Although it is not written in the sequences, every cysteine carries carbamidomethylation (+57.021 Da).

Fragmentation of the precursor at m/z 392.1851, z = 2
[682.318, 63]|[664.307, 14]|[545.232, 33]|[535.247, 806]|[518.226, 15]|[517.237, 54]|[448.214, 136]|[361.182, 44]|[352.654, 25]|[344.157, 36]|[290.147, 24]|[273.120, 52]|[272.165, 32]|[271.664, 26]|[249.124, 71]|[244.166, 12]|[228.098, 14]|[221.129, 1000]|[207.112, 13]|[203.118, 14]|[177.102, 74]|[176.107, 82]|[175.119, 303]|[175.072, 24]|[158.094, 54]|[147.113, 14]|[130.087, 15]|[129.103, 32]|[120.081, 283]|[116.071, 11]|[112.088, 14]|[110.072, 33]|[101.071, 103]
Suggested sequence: TFSSADR
How sure: 0.99
Theoretical neutral mass: 782.3559 Da
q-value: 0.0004
Protein match: Glutamyl aminopeptidase (ENPEP, Q07075)
Species: Homo sapiens
Measured neutral mass: 782.356 Da
Ion assignments: a2 at 221.129, y5 at 535.247, y1 at 175.119, Imm-F at 120.081, y4 at 448.214, b2 at 249.124, y6 at 682.318, y5-H2O at 517.237, y1-NH3 at 158.094, y2-NH3 at 273.120, y3 at 361.182, y3-NH3 at 344.157, int. SS at 175.072, y2 at 290.147, y5-NH3 at 518.226, Imm-R-NH3 at 112.088, y6-H2O at 664.307

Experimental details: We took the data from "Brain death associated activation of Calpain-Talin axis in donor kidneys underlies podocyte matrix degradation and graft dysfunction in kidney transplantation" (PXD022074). Species of origin: Homo sapiens. Recorded for this sample: run type: fraction series; material: kidney cortex biopsy, pooled; fraction: gel slice 06. The sample was digested using trypsin. Data were collected on Q Exactive HF.